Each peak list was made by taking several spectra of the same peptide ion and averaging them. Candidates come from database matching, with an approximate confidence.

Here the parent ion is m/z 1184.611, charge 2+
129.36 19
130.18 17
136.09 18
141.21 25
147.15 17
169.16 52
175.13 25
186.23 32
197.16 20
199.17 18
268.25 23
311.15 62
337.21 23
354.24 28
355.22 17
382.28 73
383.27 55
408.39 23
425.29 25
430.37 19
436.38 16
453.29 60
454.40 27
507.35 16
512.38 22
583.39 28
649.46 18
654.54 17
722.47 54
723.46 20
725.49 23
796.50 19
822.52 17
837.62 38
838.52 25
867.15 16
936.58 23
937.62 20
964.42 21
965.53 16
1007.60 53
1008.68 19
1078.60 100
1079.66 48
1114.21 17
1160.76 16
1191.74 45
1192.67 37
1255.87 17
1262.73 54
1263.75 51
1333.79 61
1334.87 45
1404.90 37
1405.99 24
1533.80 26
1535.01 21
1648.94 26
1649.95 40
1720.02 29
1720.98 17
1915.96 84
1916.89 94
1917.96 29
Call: AAAPAAPVADEAAALAAVDYEALAR - 99%
PTMs: none
Molecular formula: C104H166N28O35
Matched intensity: 69%
Backbone bonds with an ion: 17 of 24
Peak assignments: 136.09 is imm(Y) | 175.13 is y1+ | 186.23 is a3+ | 197.16 is b3-NH3+ | 311.15 is b4+ | 354.24 is a5+ | 382.28 is b5+ | 425.29 is a6+ | 430.37 is y4+ | 453.29 is b6+ | 649.46 is b8+ | 722.47 is y6+ | 723.46 is y6+ M+1 | 837.62 is y7+ | 838.52 is y7+ M+1 | 936.58 is y8+ | 964.42 is b11+ | 965.53 is b11+ M+1 | 1007.60 is y9+ | 1008.68 is y9+ M+1 | 1078.60 is y10+ | 1079.66 is y10+ M+1 | 1191.74 is y11+ | 1192.67 is y11+ M+1 | 1262.73 is y12+ | 1263.75 is y12+ M+1 | 1333.79 is y13+ | 1334.87 is y13+ M+1 | 1404.90 is y14+ | 1405.99 is y14+ M+1 | 1533.80 is y15+ | 1648.94 is y16+ | 1720.02 is y17+ | 1720.98 is y17+ M+1 | 1915.96 is y19+ | 1916.89 is y19+ M+1

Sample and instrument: Species of origin: Zea mays. Fragmentation was done with HCD. Expect fragment mass errors of up to 0.5 m/z.